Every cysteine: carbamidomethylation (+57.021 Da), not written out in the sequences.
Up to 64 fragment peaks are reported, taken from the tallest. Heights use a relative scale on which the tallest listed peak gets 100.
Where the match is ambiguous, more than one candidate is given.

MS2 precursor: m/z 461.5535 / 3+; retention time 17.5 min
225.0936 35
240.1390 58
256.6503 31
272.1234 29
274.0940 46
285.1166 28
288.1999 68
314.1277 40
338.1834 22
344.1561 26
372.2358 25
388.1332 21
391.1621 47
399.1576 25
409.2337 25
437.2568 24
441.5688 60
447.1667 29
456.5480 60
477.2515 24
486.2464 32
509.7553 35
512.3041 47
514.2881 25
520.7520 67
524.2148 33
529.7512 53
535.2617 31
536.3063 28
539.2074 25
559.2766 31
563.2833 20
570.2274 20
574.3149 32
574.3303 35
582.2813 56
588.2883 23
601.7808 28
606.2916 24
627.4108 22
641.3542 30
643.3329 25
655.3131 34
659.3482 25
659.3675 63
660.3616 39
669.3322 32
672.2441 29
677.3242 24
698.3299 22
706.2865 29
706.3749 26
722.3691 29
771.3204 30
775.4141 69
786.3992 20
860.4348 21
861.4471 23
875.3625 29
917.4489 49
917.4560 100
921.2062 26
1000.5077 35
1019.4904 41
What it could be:
#1 YGSGTGSNFSHLR	99%
Molecular formula: C59H87N19O20 | Calculated mass: 1381.6375 Da | Cleavages seen: 6 of 12 | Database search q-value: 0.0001 | Protein: Vitamin B12-dependent ribonucleotide reductase (BruAb1_1048, Q57D87) | Residues: 230-242 | Order not shown by the fragments: Y1-G4, S7-N8, S10-H11, L12-R13
Interpreted peaks:
m/z 256.6503: y4²⁺
m/z 288.1999: y2
m/z 338.1834: internal SHL
m/z 509.7553: y9²⁺
m/z 529.7512: y10-NH3²⁺
m/z 601.7808: y12-NH3²⁺
m/z 641.3542: y5-H2O
m/z 659.3675: y5
m/z 860.4348: y7
m/z 917.4560: y8

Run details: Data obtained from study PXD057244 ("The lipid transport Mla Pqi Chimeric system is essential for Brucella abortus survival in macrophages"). The origin of the sample is Brucella abortus. Proteins were subjected to digestion with trypsin. Which instrument? timsTOF Pro.